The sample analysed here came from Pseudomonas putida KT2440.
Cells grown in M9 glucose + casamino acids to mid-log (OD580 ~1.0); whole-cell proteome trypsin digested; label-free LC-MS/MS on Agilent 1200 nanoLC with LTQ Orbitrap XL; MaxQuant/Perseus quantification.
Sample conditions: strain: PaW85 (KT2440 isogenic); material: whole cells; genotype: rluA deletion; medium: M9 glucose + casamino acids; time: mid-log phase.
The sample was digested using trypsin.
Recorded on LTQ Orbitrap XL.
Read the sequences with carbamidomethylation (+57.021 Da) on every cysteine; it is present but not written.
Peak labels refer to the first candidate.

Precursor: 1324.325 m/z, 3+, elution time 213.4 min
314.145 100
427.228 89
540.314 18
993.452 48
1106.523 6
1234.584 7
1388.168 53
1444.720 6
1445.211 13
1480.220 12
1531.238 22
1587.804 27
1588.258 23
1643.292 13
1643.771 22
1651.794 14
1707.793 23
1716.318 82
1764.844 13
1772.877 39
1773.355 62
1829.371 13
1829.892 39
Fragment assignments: 993.452 [y8]; 1106.523 [y9]; 1234.584 [y10]; 1388.168 [y24++]; 1444.720 [y25++]; 1480.220 [y26++]; 1587.804 [y28++]; 1651.794 [y29++]; 1716.318 [y30++]; 1772.877 [y31++]; 314.145 [b3]; 427.228 [b4]; 540.314 [b5]; 1643.292 [y29-NH3++]; 1707.793 [y30-NH3++]; 1445.211 [y25++ isotope]
Plausible peptides:
* NAQLIEQNTALGQELAQAKEENETLQLSLMEQEEK (0.90)
Intensity explained: 74%; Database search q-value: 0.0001; Measured neutral mass: 3969.953 Da